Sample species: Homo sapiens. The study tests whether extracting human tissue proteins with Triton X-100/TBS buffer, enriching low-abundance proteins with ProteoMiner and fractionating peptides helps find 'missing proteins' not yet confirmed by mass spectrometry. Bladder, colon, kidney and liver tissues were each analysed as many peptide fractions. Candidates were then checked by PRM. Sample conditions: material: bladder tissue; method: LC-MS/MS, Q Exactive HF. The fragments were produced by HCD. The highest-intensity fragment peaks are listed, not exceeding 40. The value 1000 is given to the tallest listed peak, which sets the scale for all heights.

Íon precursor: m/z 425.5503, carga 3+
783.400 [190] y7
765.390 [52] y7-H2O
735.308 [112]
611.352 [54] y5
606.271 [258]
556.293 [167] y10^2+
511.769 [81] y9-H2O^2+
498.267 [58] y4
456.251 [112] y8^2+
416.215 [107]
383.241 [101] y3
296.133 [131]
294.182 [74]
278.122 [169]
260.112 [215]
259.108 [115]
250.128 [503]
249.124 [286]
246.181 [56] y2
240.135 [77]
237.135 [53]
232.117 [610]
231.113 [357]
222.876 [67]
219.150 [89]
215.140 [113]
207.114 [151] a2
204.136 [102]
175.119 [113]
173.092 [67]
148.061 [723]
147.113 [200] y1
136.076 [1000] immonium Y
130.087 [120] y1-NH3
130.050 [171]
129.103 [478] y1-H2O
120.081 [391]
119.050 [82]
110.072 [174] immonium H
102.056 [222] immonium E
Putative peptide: YAEKGDIDHVK
How sure: 99%
Close rivals: none
Modified residues: none
Elemental formula: C56H87N15O19
Calculated monoisotopic mass: 1273.6303 Da
Precursor error: -0.9 ppm
Bond coverage: 8 of 10
Protein: Leucine-rich PPR motif-containing protein, mitochondrial (LRPPRC, P42704)
Protein positions: 277-287
Protein's organism: Homo sapiens
Neutral mass: 1273.629 Da
Order taken from the database: A2-E3, G5-D6